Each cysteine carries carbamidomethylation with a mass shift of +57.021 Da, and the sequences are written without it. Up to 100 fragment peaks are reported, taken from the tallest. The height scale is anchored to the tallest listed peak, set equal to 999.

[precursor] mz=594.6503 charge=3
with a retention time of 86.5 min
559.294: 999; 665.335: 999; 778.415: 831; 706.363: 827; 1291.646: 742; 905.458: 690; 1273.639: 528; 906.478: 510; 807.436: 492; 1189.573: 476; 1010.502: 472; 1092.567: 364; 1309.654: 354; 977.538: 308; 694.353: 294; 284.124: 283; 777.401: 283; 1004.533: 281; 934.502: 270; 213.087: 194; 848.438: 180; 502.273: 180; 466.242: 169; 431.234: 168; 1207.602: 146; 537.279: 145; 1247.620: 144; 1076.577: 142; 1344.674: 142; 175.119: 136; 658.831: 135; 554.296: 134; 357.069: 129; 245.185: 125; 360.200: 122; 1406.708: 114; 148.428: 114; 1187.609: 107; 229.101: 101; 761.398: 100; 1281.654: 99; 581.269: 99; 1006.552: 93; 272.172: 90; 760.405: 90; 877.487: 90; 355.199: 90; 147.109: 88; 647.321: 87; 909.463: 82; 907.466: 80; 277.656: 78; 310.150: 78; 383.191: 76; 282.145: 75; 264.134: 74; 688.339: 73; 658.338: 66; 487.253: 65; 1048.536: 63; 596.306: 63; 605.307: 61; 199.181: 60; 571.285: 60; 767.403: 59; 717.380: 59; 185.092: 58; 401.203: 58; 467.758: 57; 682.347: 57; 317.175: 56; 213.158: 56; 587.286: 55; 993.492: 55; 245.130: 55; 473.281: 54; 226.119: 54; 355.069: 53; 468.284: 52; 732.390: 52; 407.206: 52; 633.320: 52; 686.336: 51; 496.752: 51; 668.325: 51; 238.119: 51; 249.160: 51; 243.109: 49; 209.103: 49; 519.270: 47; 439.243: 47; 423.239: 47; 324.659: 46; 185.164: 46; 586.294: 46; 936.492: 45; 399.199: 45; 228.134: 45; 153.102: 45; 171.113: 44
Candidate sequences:
- AHTLNQLVGAAFGAAGQR - 0.99
Mods: none; Calculated mass: 1780.9333 Da; Precursor mass error: -2.4 ppm; Matched intensity: 44%; Bond coverage: 15 of 17; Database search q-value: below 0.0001; Protein match: Probable methylmalonate-semialdehyde/malonate-semialdehyde dehydrogenase [acylating], mitochondrial (g.40627, A0A1B6FTY0); Location: 285-302; Observed mass: 1780.929 Da
Fragment ions: 559.294: y6; 665.335: b6; 778.415: b7; 706.363: y7; 905.458: y10; 777.401: y8; 1004.533: y11; 934.502: b9; 848.438: y9; 502.273: y5; 466.242: HTLN internal; 431.234: y4; 537.279: b5; 1076.577: b11; 175.119: y1; 360.200: y3; 761.398: b7-NH3; 760.405: b7-H2O; 877.487: b8; 647.321: b6-H2O; 310.150: b3; 467.758: b9++; 213.158: LV internal; 243.109: NQ internal; 209.103: b2; 519.270: b5-H2O; 439.243: b8++; 423.239: b4; 324.659: b6-NH3++; 185.164: LV-CO internal; 228.134: LN internal

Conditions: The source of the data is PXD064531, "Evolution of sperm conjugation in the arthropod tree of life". The sample: organism: Cuerna striata; material: spermatostyles (pooled from several males); extract: SDS-PAGE gel slice, in-gel tryptic digest; fraction: gel slice 2. Digestion was done with trypsin. These spectra were measured on Orbitrap Fusion Lumos.